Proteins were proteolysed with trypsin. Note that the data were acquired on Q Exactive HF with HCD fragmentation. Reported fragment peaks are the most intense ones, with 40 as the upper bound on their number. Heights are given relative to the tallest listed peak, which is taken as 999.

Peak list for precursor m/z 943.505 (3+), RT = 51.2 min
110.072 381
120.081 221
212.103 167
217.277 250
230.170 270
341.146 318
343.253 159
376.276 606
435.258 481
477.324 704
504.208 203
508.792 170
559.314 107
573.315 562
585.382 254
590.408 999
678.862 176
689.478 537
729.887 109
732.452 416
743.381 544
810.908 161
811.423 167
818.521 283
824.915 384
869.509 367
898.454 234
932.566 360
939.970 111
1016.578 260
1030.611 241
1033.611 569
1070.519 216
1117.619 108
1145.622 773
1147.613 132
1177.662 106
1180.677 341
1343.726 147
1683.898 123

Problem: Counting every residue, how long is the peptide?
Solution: 19 amino acid residues.

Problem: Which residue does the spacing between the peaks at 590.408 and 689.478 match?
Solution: For a gap of 99.070, the match is valine (V), with residue mass 99.068.

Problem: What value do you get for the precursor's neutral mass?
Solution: Mass (neutral) 2827.493 Da, computed as (m/z − 1.00728) × 3.

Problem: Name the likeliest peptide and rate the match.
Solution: [+229.1629]-ILEFHFEPNEYFTNEVLTK[+229.1629]
Assignment confidence: near certain

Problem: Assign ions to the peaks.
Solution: 110.072 Imm-H; 120.081 Imm-F; 212.103 int. PN; 230.170 tag ion; 341.146 int. EPN; 343.253 b1+; 376.276 y1+; 435.258 b5++; 477.324 y2+; 504.208 int. PNEY; 508.792 b6++; 573.315 b7++; 585.382 b3+; 590.408 y3+; 678.862 b9++; 689.478 y4+; 732.452 b4+; 743.381 b10++; 818.521 y5+; 824.915 b11++; 869.509 b5+; 898.454 b12++; 932.566 y6+; 939.970 b13-H2O++; 1016.578 b6+; 1033.611 y7+; 1070.519 b15++; 1117.619 a7+; 1145.622 b7+; 1180.677 y8+

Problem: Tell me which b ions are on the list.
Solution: b1, b3, b4, b5, b6, b7, b9, b10, b11, b12 and b15.